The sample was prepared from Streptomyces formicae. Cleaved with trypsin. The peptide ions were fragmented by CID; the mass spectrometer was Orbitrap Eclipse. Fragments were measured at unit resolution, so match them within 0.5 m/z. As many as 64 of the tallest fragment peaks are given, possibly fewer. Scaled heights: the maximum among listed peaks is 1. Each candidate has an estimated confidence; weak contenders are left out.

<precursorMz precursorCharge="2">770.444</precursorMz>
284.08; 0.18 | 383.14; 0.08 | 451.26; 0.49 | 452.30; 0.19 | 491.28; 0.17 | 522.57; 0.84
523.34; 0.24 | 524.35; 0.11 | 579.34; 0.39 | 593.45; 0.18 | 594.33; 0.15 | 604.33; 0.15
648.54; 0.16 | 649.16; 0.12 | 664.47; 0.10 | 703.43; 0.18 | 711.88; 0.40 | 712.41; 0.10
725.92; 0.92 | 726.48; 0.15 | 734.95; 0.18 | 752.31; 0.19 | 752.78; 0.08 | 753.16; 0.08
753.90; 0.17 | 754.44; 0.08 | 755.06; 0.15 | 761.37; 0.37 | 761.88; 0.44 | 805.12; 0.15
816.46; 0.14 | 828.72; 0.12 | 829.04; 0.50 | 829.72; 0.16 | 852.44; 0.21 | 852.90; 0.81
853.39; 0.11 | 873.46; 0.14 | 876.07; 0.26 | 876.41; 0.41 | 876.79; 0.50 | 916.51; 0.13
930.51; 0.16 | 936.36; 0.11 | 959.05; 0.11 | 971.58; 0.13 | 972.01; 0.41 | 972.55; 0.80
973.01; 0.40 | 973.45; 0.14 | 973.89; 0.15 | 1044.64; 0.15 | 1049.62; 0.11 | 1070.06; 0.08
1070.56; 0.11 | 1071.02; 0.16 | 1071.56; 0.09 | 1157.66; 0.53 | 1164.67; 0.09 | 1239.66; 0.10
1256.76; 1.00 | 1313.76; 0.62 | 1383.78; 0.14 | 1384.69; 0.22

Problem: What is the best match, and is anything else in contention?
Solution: (tmtpro)-ADIVLNNLVGHA [secure]

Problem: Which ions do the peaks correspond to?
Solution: 284.08 = y3; 383.14 = y4; 491.28 = b2; 604.33 = b3; 703.43 = b4; 725.92 = b11^2+; 761.88 = precursor-H2O^2+; 816.46 = b5; 930.51 = b6; 936.36 = y9; 1044.64 = b7; 1049.62 = y10; 1157.66 = b8; 1164.67 = y11; 1239.66 = b9-NH3; 1256.76 = b9; 1313.76 = b10

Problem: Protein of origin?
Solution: UDP-glucose 4-epimerase (KY5_0153c, A0A291Q0G1), residues 178 to 189.

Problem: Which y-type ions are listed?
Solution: y3, y4, y9, y10 and y11.